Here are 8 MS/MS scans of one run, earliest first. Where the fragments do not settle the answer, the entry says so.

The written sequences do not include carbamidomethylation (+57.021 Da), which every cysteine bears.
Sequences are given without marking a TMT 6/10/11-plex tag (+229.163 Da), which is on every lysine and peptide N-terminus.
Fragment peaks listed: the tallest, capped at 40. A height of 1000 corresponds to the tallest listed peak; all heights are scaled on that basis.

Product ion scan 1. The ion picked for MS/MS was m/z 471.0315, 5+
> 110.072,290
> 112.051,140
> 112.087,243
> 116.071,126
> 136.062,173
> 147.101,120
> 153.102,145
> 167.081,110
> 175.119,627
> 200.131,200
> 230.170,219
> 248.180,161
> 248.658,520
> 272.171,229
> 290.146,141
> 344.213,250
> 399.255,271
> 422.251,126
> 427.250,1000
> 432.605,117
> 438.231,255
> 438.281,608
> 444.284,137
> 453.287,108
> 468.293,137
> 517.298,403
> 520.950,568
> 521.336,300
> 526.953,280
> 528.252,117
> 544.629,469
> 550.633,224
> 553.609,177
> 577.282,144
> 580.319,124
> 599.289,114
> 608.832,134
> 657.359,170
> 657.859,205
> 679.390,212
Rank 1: GGT[+79.9663]PAGSTRGS[+79.9663]PTRPNPPVR, probable
Fragment matches: 112.087: immonium R-NH3 | 175.119: y1+ | 230.170: intact tag | 344.213: b2+ | 427.250: b3-H3PO4+ | 468.293: y4+ | 517.298: y9++ | 553.609: y15+++ | 577.282: y16+++ | 580.319: y11-H3PO4++ | 679.390: y6+

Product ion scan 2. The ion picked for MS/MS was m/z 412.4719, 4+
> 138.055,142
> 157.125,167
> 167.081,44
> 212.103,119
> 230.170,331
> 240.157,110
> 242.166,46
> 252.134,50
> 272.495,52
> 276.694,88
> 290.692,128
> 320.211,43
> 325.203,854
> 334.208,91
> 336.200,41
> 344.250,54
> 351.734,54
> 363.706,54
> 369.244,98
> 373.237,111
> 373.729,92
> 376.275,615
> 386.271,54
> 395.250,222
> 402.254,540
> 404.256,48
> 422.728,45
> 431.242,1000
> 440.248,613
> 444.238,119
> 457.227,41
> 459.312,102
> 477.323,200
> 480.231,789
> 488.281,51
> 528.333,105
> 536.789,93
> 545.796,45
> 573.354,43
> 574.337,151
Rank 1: RPPS[+79.9663]PDPNTK, secure
Fragment matches: 212.103: int PN | 230.170: intact tag | 242.166: b2++ | 290.692: b3++ | 325.203: b4-H3PO4++ | 336.200: y4-NH3++ | 373.729: b5-H3PO4++ | 376.275: y1+ | 386.271: b1+ | 431.242: b6-H3PO4++ | 459.312: y2-H2O+ | 477.323: y2+ | 480.231: b6++ | 536.789: b8-H3PO4++ | 573.354: y3-H2O+ | 574.337: y3-NH3+

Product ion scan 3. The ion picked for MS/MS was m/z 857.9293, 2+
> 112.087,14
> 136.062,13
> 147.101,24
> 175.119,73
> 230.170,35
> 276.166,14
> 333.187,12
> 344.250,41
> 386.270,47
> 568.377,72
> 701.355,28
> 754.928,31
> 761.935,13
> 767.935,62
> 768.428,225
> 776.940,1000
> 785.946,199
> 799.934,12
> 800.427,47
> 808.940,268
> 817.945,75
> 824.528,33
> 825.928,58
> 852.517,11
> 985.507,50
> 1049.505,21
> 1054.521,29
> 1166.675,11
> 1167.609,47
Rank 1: RLS[+79.9663]GGAVPSASM[+15.9949]TR, probable
Fragment matches: 112.087: immonium R-NH3 | 175.119: y1+ | 230.170: intact tag | 276.166: y2+ | 386.270: b1+ | 568.377: b3-H3PO4+ | 701.355: y7-CH4SO+ | 800.427: y8-CH4SO+ | 808.940: precursor-H3PO4++ | 825.928: precursor-CH4SO++ | 852.517: b7-H3PO4+ | 985.507: y11-CH4SO+ | 1049.505: y11+

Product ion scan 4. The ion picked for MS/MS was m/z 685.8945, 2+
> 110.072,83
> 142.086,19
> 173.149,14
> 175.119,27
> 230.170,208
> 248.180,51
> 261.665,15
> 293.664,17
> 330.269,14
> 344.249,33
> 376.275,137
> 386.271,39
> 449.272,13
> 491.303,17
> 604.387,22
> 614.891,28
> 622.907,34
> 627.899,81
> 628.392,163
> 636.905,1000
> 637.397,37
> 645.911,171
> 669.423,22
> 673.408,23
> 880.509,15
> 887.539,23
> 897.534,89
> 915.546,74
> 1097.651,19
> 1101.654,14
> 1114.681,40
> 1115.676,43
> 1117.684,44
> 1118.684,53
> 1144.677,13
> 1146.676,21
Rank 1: RTLS[+79.9663]IDK, favoured; else RT[+79.9663]LSIDK, outside chance
Fragment matches under the best match: 230.170: intact tag | 376.275: y1+ | 386.271: b1+ | 449.272: b6-H3PO4++ | 491.303: y2+ | 604.387: y3+ | 636.905: precursor-H3PO4++ | 669.423: b4-H3PO4+ | 673.408: y4-H3PO4+ | 887.539: y6-H3PO4+ | 897.534: b6-H3PO4+

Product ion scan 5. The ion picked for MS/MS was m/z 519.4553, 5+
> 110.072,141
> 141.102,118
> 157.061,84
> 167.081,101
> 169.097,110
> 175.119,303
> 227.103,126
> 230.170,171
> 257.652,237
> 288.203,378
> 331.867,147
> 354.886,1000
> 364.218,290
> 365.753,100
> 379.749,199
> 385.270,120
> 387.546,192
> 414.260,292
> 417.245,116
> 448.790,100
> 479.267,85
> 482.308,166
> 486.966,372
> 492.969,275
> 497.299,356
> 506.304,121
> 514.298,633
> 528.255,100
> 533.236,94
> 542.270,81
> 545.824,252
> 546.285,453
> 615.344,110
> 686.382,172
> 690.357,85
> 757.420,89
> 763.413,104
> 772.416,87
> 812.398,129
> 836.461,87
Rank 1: GNKS[+79.9663]PSPPPDGS[+79.9663]PAATPEIR, uncertain; else GNKS[+79.9663]PS[+79.9663]PPPDGSPAATPEIR, uncertain; else GNKSPS[+79.9663]PPPDGS[+79.9663]PAATPEIR, outside chance
Fragment matches under the best match: 175.119: y1+ | 230.170: intact tag | 257.652: y4++ | 288.203: y2+ | 379.749: b3++ | 414.260: b4-H3PO4++ | 417.245: y3+ | 506.304: b6-H3PO4++ | 514.298: y4+ | 546.285: b6-H2O++ | 615.344: y5+ | 686.382: y6+ | 757.420: y7+ | 836.461: y8-H2O+

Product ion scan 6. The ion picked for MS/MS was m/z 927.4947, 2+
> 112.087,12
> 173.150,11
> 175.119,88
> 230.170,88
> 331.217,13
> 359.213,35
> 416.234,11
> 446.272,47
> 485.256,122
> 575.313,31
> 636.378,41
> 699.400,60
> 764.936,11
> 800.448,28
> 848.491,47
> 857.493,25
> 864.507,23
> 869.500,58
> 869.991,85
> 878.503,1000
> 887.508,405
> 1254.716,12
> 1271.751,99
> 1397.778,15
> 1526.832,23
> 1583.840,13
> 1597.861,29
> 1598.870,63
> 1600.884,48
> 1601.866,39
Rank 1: EGS[+79.9663]PLKEESLAR, secure
Fragment matches: 112.087: immonium R-NH3 | 175.119: y1+ | 230.170: intact tag | 331.217: a1+ | 359.213: b1+ | 416.234: b2+ | 446.272: y4+ | 485.256: b3-H3PO4+ | 575.313: y5+ | 636.378: y9++ | 878.503: precursor-H3PO4++ | 1254.716: y9-NH3+ | 1271.751: y9+ | 1397.778: b9-H3PO4+

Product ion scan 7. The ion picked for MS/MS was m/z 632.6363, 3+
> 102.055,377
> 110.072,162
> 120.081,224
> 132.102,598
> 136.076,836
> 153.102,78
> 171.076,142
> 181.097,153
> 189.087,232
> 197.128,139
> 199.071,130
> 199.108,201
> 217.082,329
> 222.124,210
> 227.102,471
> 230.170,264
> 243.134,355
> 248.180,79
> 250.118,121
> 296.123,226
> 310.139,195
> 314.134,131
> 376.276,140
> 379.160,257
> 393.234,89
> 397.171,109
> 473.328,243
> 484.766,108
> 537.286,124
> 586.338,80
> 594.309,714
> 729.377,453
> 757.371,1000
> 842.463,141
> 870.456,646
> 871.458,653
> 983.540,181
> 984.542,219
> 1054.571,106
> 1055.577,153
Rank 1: YGSGYLLAST[+79.9663]PESEL, favoured; else YGSGYLLAS[+79.9663]TPESEL, outside chance; else YGSGYLLASTPES[+79.9663]EL, outside chance
Fragment matches under the best match: 102.055: immonium E | 132.102: y1+ | 136.076: immonium Y | 189.087: int ES-CO | 199.071: int ES-H2O | 199.108: int PE-CO | 217.082: int ES | 227.102: int PE | 230.170: intact tag | 243.134: y2-H2O+ | 296.123: int PES-H2O | 314.134: int PES | 393.234: b1+ | 537.286: b3+ | 594.309: b4+ | 729.377: a5+ | 757.371: b5+ | 842.463: a6+ | 870.456: b6+ | 871.458: b6+ 13C | 983.540: b7+ | 984.542: b7+ 13C | 1054.571: b8+

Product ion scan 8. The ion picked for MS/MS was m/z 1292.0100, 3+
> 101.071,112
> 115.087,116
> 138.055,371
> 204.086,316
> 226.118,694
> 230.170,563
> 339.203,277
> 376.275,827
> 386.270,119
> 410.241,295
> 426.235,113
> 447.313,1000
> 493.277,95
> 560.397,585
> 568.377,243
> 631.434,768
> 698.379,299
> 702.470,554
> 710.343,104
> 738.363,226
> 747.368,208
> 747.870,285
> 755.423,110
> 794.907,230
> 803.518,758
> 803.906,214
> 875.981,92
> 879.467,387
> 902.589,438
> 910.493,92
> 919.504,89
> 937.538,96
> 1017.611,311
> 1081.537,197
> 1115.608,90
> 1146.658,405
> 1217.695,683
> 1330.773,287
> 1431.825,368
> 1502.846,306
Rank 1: RLS[+79.9663]NVSSSGS[+79.9663]INLLESPQLATLAEDVTAALAK, outside chance; else RLS[+79.9663]NVSSS[+79.9663]GSINLLESPQLATLAEDVTAALAK, outside chance; else RLS[+79.9663]NVSS[+79.9663]SGSINLLESPQLATLAEDVTAALAK, outside chance; else RLS[+79.9663]NVS[+79.9663]SSGSINLLESPQLATLAEDVTAALAK, outside chance
Fragment matches under the best match: 101.071: immonium Q | 226.118: int PQ | 230.170: intact tag | 339.203: int PQL | 376.275: y1+ | 386.270: b1+ | 410.241: int PQLA | 426.235: int SPQL | 447.313: y2+ | 560.397: y3+ | 568.377: b3-H3PO4+ | 631.434: y4+ | 702.470: y5+ | 747.368: b12-H3PO4++ | 747.870: b12-H3PO4++ 13C | 803.518: y6+ | 803.906: b13-H3PO4++ | 879.467: b5+ | 902.589: y7+ | 1017.611: y8+ | 1146.658: y9+ | 1217.695: y10+ | 1330.773: y11+ | 1431.825: y12+

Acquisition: The biological material was derived from Mus musculus. Sample conditions: method: TMT labelled, phosphopeptide enrichment, LC-MS/MS. Enzyme used for proteolysis: trypsin. Spectra were acquired by HCD fragmentation.